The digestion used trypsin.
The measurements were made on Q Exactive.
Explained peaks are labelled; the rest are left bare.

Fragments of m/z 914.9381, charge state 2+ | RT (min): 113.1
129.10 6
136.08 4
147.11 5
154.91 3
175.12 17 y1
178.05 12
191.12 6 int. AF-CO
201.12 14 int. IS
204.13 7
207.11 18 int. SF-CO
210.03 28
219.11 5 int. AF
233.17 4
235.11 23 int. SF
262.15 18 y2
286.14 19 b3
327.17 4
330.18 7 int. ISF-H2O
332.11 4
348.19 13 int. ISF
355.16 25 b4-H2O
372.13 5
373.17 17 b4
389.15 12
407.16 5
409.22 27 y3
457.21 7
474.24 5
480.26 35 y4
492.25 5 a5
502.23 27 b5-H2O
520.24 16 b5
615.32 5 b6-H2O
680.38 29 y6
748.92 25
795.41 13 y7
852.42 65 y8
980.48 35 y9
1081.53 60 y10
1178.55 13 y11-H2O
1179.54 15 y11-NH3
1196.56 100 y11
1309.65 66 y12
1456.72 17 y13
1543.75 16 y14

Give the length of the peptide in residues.
Residue count: 17.

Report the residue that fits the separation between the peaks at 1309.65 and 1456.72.
The gap equals 147.07 and corresponds to phenylalanine (F), which has a residue mass of 147.07.

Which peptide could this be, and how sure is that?
GN(deam)ISFLDTQGDTVAFSR
Confidence: 0.95

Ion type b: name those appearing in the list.
b3, b4 and b5.

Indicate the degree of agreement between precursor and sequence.
Computed m/z 914.9392, giving -1.2 ppm error.